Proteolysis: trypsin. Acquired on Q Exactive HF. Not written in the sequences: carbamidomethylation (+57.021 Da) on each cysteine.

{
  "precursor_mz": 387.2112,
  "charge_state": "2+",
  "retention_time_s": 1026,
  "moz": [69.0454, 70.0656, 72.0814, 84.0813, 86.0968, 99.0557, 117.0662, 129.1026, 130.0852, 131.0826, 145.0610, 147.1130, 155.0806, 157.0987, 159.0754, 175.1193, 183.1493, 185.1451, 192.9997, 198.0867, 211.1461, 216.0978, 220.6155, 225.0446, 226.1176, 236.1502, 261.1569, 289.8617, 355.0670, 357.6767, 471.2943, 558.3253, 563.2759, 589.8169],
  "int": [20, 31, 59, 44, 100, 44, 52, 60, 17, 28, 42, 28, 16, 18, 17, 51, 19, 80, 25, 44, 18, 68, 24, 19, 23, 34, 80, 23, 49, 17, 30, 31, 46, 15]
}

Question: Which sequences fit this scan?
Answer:
1. GSASPINK: confident, 99%

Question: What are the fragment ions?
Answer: y1 at 147.1130 | y2 at 261.1569 | y4 at 471.2943 | y4^2 at 236.1502 | y5 at 558.3253 | b2 at 145.0610 | b3 at 216.0978 | y1-H2O at 129.1026 | y1-NH3 at 130.0852 | b3-H2O at 198.0867 | a2 at 117.0662 | internal-SA-CO at 131.0826 | internal-SA at 159.0754 | internal-PI-CO at 183.1493 | internal-PI at 211.1461 | immonium P at 70.0656 | immonium K-NH3 at 84.0813 | immonium L/I at 86.0968

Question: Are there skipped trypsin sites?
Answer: None present.

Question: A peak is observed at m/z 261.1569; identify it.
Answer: Ion y2 is the peak at m/z 261.1569: the last 2 residues (NK), charge 1+.

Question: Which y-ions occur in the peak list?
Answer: y1, y2, y4 and y5.